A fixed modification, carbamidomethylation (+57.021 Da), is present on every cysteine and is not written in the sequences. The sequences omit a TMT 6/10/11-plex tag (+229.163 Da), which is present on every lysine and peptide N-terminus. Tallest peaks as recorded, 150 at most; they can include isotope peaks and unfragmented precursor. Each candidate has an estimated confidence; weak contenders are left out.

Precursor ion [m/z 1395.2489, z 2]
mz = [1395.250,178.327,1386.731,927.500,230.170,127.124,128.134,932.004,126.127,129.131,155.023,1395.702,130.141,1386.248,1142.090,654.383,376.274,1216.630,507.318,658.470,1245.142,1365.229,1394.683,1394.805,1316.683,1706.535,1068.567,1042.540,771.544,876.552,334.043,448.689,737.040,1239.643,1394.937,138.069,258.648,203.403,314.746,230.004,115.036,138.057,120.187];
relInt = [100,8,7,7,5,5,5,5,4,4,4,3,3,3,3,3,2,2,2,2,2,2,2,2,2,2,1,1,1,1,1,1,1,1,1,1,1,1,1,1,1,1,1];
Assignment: AKLAEQAERYEDMAAFMK
Assignment confidence: fairly confident, 90%
Precursor mass error: -1.0 ppm | Intensity explained: 80% | Backbone bonds with an ion: 8 of 17 | Source protein: 14-3-3 protein sigma (SFN, P31947) | Order not shown by the fragments: A4-E11, M13-A15
What each peak is: 126.127 reporter ion | 127.124 reporter ion | 128.134 reporter ion | 129.131 reporter ion | 130.141 reporter ion | 230.170 intact tag | 376.274 y1 | 507.318 y2 | 654.383 y3 | 658.470 b2 | 771.544 b3 | 927.500 y6 | 932.004 b12²⁺ | 1042.540 y7 | 1068.567 b15²⁺ | 1142.090 b16²⁺ | 1245.142 y17²⁺ | 1386.248 precursor-H2O²⁺ | 1386.731 precursor-NH3²⁺ | 1395.250 precursor²⁺

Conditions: Species sampled: Homo sapiens. Recorded for this sample: material: cultured cells. Digestion of the proteins employed trypsin. MS/MS on Orbitrap Fusion Lumos, fragmentation by HCD.